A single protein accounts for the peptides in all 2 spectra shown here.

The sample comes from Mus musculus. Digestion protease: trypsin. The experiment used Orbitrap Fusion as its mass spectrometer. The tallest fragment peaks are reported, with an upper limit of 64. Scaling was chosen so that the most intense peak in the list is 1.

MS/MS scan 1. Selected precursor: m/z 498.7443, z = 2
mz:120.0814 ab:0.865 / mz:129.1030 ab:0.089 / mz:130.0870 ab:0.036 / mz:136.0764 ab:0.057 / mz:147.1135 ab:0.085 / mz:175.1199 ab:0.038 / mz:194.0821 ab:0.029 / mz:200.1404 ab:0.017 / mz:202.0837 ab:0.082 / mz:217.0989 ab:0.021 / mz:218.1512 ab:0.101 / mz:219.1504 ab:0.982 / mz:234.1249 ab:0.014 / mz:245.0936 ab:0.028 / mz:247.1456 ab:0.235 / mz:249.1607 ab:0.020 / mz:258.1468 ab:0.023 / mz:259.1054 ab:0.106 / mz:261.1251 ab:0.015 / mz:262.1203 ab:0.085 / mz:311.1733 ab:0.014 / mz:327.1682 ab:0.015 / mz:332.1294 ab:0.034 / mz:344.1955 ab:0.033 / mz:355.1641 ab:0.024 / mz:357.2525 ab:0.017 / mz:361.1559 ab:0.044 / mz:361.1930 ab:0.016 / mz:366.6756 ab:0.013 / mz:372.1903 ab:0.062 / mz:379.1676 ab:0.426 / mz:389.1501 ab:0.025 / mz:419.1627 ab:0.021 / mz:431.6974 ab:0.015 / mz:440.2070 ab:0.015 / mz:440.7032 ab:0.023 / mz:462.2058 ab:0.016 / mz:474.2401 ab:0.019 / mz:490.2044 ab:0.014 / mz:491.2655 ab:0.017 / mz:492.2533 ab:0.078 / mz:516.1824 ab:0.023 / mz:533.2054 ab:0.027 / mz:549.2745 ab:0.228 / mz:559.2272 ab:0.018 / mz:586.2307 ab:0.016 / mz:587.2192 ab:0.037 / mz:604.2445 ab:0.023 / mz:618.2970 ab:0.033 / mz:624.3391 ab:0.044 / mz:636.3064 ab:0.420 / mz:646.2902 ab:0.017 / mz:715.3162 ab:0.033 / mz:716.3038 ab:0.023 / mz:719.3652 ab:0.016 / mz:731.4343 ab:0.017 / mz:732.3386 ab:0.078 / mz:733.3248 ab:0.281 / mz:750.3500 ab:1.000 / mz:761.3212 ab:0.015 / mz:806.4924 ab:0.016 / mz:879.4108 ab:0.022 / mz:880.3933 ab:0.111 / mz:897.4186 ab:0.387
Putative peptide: VFNSGIC(cm)AK (confident, 99%)
Peaks accounted for:
147.1135 y1
218.1512 y2
379.1676 y3
492.2533 y4
549.2745 y5
636.3064 y6
750.3500 y7
897.4186 y8
247.1456 b2
361.1930 b3
129.1030 y1-18
130.0870 y1-17
200.1404 y2-18
361.1559 y3-18
474.2401 y4-18
618.2970 y6-18
732.3386 y7-18
733.3248 y7-17
366.6756 y7-18^2
879.4108 y8-18
880.3933 y8-17
440.2070 y8-18^2
440.7032 y8-17^2
219.1504 a2
202.0837 internal-NS
234.1249 internal-FN-28
258.1468 internal-SGI
259.1054 internal-NSG
262.1203 internal-FN
332.1294 internal-GIC(cm)
372.1903 internal-NSGI
419.1627 internal-SGIC(cm)
120.0814 imm. F

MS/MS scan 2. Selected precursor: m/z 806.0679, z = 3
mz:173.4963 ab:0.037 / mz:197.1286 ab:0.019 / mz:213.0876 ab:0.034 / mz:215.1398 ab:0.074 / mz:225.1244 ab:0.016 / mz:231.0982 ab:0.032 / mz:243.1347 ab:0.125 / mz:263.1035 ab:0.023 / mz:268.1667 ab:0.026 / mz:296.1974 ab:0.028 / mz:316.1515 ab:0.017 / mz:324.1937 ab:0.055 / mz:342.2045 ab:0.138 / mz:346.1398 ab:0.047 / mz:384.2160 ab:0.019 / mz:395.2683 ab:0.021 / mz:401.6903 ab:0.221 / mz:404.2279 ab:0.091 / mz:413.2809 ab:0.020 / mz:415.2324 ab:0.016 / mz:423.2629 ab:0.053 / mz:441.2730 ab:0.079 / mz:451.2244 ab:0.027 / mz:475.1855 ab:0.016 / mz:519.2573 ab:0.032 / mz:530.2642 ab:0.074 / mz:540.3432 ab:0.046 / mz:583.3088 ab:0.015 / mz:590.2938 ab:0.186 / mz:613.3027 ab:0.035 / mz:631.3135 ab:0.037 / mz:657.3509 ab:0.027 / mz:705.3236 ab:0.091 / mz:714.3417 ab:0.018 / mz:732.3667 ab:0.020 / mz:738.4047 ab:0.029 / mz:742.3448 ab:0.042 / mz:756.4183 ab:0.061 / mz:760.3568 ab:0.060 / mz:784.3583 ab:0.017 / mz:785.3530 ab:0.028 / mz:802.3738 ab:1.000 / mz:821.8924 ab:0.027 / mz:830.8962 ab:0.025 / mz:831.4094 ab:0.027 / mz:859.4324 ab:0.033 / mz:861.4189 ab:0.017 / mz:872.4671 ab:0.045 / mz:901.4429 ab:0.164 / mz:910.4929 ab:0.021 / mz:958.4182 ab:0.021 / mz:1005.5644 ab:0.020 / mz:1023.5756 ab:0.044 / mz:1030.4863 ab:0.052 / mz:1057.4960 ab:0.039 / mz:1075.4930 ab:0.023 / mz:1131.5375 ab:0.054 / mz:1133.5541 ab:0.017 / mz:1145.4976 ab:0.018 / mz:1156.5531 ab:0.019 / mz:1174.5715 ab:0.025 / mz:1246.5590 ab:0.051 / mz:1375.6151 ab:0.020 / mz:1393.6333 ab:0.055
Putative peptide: ELVVVDTPGIFDTEVPDADTQR (confident, 99%)
Peaks accounted for:
404.2279 y3
519.2573 y4
590.2938 y5
705.3236 y6
802.3738 y7
401.6903 y7^2
901.4429 y8
451.2244 y8^2
1030.4863 y9
1131.5375 y10
1246.5590 y11
1393.6333 y12
830.8962 y15^2
243.1347 b2
342.2045 b3
441.2730 b4
540.3432 b5
756.4183 b7
910.4929 b9
1023.5756 b10
784.3583 y7-18
785.3530 y7-17
1375.6151 y12-18
821.8924 y15-18^2
225.1244 b2-18
324.1937 b3-18
423.2629 b4-18
738.4047 b7-18
1005.5644 b10-18
215.1398 a2
413.2809 a4
197.1286 internal-VP
213.0876 internal-PD
231.0982 internal-TE
263.1035 internal-FD
268.1667 internal-PGI
316.1515 internal-VDT
530.2642 internal-PGIFD
631.3135 internal-PGIFDT

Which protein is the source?
GTPase IMAP family member 4 (Gimap4, Q99JY3).

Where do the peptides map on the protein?
VFNSGICAK (55-63), ELVVVDTPGIFDTEVPDADTQR (80-101).

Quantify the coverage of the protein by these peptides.
The covered part amounts to 31 of 328 residues (9%).